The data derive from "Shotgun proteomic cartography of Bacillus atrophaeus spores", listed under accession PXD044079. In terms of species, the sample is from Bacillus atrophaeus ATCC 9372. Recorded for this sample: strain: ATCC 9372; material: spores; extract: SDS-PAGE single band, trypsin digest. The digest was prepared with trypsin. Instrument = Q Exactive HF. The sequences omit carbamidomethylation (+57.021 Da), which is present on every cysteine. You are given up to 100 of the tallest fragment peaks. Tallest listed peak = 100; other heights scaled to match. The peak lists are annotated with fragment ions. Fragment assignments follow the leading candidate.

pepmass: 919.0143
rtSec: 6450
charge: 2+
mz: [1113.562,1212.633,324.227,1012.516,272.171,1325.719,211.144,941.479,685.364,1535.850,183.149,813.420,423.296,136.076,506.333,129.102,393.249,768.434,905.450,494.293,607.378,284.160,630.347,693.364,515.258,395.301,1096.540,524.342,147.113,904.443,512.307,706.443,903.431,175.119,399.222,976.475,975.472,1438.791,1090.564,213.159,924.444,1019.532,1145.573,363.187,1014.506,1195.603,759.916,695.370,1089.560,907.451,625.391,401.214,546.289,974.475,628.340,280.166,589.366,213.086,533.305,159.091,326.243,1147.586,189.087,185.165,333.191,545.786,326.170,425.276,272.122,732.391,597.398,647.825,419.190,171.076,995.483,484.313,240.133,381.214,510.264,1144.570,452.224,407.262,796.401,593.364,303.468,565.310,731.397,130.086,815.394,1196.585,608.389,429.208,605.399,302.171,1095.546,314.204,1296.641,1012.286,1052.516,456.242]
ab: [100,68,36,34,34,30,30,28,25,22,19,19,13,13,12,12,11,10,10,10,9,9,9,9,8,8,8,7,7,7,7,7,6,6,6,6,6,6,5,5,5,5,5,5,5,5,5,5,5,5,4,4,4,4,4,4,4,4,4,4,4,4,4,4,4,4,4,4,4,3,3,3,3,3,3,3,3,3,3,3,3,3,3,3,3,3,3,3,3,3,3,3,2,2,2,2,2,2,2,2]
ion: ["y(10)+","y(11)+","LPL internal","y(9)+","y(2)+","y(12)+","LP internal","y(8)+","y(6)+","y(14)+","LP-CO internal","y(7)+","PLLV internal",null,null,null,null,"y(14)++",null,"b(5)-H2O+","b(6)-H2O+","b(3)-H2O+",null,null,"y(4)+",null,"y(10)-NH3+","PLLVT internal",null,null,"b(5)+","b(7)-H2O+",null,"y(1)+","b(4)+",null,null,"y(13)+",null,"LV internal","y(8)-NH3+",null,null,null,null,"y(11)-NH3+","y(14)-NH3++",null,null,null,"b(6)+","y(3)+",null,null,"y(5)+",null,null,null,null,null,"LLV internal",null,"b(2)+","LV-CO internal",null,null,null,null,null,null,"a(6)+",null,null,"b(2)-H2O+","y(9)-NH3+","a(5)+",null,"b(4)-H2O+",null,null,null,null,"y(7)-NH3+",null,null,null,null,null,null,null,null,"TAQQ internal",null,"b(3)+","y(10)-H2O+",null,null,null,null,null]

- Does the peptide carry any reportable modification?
  No, there is none to report.

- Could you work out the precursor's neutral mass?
  The expression (m/z − 1.00728) × 2 evaluates to 1836.014 Da.

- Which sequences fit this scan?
  TSLPLLVTAQQGLNEPR, probability 99%
Further peaks fit a co-eluting peptide: TAAHAIQPDIAFGVDVGIAGDTPGISEK, charge 3, m/z 917.47; its peaks: y(1)+ 147.113, y(3)+ 363.187, b(5)+ 452.224, b(6)+ 565.310, y(6)+ 630.347, b(7)+ 693.364, y(7)+ 731.397, b(9)+ 905.450, y(10)+ 974.475, b(11)+ 1089.560